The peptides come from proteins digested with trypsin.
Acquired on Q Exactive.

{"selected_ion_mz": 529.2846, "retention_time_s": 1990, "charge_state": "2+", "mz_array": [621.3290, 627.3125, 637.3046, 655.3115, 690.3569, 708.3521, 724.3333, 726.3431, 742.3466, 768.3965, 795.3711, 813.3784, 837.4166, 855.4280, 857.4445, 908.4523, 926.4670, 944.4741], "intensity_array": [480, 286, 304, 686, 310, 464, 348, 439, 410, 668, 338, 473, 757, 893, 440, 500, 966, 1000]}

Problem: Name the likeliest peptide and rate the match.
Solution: LSKEYFSAI (99%)

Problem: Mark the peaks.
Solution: 621.3290 = b5, 768.3965 = b6, 837.4166 = b7-H2O, 855.4280 = b7, 857.4445 = y7, 908.4523 = b8-H2O, 926.4670 = b8, 944.4741 = y8

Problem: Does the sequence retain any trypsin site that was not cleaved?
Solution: No cut occurred after K3, so the count is 1.